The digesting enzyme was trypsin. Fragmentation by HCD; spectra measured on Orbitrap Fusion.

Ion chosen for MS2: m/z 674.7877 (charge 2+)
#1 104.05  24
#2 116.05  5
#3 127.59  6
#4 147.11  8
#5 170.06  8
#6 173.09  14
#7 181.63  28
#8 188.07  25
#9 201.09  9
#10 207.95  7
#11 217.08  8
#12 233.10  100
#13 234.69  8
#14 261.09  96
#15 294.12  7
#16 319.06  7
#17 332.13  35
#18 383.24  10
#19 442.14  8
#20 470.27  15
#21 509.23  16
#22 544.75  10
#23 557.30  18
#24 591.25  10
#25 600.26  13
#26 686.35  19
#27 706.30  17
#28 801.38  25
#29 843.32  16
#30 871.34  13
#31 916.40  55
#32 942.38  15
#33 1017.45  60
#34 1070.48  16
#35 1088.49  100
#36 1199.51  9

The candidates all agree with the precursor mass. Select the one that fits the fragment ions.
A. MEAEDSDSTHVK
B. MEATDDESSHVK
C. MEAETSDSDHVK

Candidate B: MEATDDESSHVK. How many b and y ions does each candidate match? 9 for A, 13 for B and 8 for C.

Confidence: 99%
What each peak is:
y1	147.11
y3	383.24
y4	470.27
y5	557.30
y6	686.35
y7	801.38
y8	916.40
y9	1017.45
y9^2	509.23
y10	1088.49
y10^2	544.75
b2	261.09
b3	332.13
y10-H2O	1070.48
y11-H2O	1199.51
y11-H2O^2	600.26
a2	233.10
internal AT	173.09
internal EA	201.09
internal TD	217.08
imm(M)	104.05